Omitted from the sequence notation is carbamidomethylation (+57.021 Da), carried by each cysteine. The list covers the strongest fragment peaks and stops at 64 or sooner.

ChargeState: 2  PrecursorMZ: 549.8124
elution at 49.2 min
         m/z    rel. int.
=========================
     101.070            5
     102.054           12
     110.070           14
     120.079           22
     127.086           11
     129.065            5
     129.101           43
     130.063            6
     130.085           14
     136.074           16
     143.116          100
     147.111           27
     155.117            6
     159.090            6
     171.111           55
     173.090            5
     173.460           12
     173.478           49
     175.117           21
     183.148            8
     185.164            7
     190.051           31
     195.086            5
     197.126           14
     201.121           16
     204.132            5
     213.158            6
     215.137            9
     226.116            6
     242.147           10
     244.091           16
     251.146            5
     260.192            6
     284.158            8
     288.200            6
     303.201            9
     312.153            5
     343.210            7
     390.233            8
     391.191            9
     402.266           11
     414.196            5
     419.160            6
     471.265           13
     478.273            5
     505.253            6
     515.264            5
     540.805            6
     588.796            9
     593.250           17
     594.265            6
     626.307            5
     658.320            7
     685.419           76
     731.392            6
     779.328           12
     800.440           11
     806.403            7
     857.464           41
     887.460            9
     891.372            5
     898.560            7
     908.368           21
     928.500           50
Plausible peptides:
1. GLAGDP(+15.99)GIVGVK: 70%
Neutral mass: 1097.610 Da
Explained peaks: 147.11 (y1), 303.20 (y3), 402.27 (y4), 685.42 (y7), 343.21 (y7++), 800.44 (y8), 857.46 (y9), 928.50 (y10), 171.11 (b2), 242.15 (b3), 414.20 (b5), 129.10 (y1-H2O), 130.09 (y1-NH3), 143.12 (a2), 540.81 (precursor-H2O++), 101.07 (int AG-CO), 129.07 (int AG), 185.16 (int IV-CO), 213.16 (int IV), 244.09 (int AGD), 284.16 (int P(+15.99)GI)

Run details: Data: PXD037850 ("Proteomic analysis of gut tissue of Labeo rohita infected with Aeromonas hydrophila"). The sample under study is from Labeo rohita. Recorded for this sample: material: intestine tissue; treatment: vehicle (PBS injection); time: 48 hours post infection. The protease used was trypsin. The instrument was Orbitrap Fusion, and the fragmentation method was HCD.